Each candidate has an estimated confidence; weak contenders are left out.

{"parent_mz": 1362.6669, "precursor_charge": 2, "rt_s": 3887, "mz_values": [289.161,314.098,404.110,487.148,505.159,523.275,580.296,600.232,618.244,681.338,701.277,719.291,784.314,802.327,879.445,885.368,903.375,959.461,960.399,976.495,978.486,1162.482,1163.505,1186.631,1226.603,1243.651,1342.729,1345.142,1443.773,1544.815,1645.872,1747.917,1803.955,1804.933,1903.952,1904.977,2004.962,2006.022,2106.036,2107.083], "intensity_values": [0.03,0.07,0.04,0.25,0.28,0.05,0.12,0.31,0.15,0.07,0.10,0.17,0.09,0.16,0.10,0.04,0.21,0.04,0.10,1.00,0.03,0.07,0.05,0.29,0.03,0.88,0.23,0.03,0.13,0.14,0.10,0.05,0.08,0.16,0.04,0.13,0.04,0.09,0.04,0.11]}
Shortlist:
  (+42.01)-MDDTITTTGTTTTVGPLPPTTGPHNR - very strong, 99%
Molecular formula: C114H186N32O43S; Calculated mass: 2723.3072 Da; Precursor error: +4.4 ppm; Intensity explained: 89%; Bond coverage: 18 of 25; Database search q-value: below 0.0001; Protein: Conidiation-specific expression protein (SMACR_04887, A0A8S8ZHG7); Location: 1-26; Organism: Sordaria macrospora
Annotated peaks: 289.161 (y2) | 404.110 (b3) | 487.148 (b4-H2O) | 505.159 (b4) | 523.275 (y4) | 580.296 (y5) | 600.232 (b5-H2O) | 618.244 (b5) | 681.338 (y6) | 701.277 (b6-H2O) | 719.291 (b6) | 802.327 (b7-H2O) | 879.445 (y8) | 903.375 (b8-H2O) | 959.461 (y9-NH3) | 960.399 (b9-H2O) | 976.495 (y9) | 1162.482 (b11-H2O) | 1186.631 (y11) | 1243.651 (y12) | 1342.729 (y13) | 1443.773 (y14) | 1544.815 (y15) | 1645.872 (y16) | 1803.955 (y18) | 1904.977 (y19) | 2006.022 (y20) | 2107.083 (y21)

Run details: Biological source: Sordaria macrospora. Conditions of this sample: strain: R19027 (wild type); genotype: wild type; genome: PRJNA391581; material: mycelium; time: 7 days; medium: BMM liquid medium; method: trypsin digestion, pH 8. Proteolysis: trypsin.